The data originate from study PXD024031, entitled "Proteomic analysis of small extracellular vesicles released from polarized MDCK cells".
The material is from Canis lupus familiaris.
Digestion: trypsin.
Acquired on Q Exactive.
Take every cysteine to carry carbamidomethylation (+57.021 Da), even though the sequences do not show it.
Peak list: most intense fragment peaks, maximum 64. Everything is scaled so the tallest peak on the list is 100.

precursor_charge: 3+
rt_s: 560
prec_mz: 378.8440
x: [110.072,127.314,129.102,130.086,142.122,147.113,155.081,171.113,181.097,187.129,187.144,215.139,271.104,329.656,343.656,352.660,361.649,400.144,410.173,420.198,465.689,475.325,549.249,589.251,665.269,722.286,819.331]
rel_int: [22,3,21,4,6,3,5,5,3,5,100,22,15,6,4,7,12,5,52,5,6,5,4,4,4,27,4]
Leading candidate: TLTPGGHAEHD
Match confidence: confident
PTMs: none
Calculated mass: 1133.5102 Da
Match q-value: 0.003
Protein match: Cysteine-rich protein 2 (CRIP2, A0A8I3PNR8)
Position in protein: 255-265
Cleavage: one end was not made by the enzyme
Order not shown by the fragments: T1-L2, G6-A8, H10-D11
Fragment ions: 271.104 y2 | 400.144 y3 | 665.269 y6 | 722.286 y7 | 361.649 y7(2+) | 819.331 y8 | 410.173 y8(2+) | 215.139 b2 | 187.144 a2 | 155.081 PG internal | 420.198 PGGHA internal | 110.072 imm. H